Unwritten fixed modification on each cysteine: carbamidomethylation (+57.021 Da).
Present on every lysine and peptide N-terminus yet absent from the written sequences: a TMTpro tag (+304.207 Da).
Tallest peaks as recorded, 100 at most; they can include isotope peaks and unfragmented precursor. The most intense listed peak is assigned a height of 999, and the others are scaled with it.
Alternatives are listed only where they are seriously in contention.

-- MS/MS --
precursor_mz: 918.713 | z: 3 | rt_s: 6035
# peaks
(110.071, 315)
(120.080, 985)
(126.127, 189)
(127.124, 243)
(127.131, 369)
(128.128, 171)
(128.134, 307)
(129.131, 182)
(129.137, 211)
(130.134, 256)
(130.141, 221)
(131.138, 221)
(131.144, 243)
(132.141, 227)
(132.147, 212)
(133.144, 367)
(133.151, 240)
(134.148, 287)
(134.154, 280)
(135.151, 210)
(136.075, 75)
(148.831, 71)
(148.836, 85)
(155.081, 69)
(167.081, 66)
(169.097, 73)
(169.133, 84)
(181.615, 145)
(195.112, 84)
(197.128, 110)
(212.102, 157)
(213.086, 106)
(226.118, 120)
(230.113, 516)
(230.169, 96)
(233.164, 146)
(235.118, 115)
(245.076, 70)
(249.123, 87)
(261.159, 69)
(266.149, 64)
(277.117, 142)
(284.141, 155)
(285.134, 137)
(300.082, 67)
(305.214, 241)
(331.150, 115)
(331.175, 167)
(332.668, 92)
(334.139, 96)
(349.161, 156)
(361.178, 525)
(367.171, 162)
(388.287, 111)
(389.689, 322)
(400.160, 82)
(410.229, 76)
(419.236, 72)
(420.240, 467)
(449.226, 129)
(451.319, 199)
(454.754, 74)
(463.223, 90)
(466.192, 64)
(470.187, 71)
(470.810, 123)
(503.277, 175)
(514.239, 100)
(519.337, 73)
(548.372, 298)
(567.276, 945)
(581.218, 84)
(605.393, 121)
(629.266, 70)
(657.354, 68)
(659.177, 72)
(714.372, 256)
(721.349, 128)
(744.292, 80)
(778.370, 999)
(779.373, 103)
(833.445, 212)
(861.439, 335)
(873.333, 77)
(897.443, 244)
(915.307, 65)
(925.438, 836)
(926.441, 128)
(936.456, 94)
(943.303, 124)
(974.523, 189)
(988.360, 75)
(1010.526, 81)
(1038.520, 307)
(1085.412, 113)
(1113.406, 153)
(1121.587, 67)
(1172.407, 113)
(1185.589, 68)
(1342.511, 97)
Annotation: y2 +PN 230.113 | y3 +H 367.171 | y4 +F 514.239 | y5 +D 629.266 | y6 +D 744.292 | y7 +E 873.333 | y8 +D 988.360 | b1 +D 420.240 | b2 +M(ox) 567.276 | b4 +PG 721.349 | b5 +G 778.370 | b6 +F 925.438 | b7 +L 1038.520 | b8 +F 1185.589 | y2-H2O 212.102 | y2-NH3 213.086 | y3-H2O 349.161 | y10-H3PO4 1172.407 | y12-H3PO4 1342.511 | y19-H2O^2 1085.412 | b2-CH4SO 503.277 | b4-CH4SO 657.354 | b5-CH4SO 714.372 | b6-CH4SO 861.439 | b7-CH4SO 974.523 | b8-CH4SO 1121.587 | a6 897.443 | a7 1010.526 | int(PG) 155.081 | int(FL-CO) 233.164 | int(HP) 235.118 | int(DE) 245.076 | int(FE-CO) 249.123 | int(FL) 261.159 | int(FE) 277.117 | int(FH) 285.134 | int(FEG) 334.139 | int(DFH) 400.160 | immonium H 110.071 | immonium F 120.080 | whole tag 305.214 | reporter ion 126.127 | reporter ion 127.124 | reporter ion 127.131 | reporter ion 128.128 | reporter ion 128.134 | reporter ion 129.131 | reporter ion 129.137 | reporter ion 130.134 | reporter ion 130.141 | reporter ion 131.138 | reporter ion 131.144 | reporter ion 132.141 | reporter ion 132.147 | reporter ion 133.144 | reporter ion 133.151 | reporter ion 134.148 | reporter ion 134.154 | reporter ion 135.151 | b5 iso1 779.373 | b6 iso1 926.441
Top hit: DM(ox)PGGFLFEGLS(ph)DDEDDFHPN, probability 0.99
Modifications: oxidation on M2 and phosphorylation on S12; Elemental formula: C111[13C]7H166N25[15N]2O45PS; Cleavages seen: 14 of 20; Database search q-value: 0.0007; Taxon: Homo sapiens

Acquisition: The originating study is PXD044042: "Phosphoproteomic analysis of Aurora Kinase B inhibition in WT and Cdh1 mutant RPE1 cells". Sample organism: Homo sapiens. Conditions of this sample: strain: RPE1; material: cells; tmt mix: wild type and Cdh1 mutant, barasertib and untreated. Protein cleavage by trypsin. Fragmentation by HCD; spectra measured on Orbitrap Eclipse.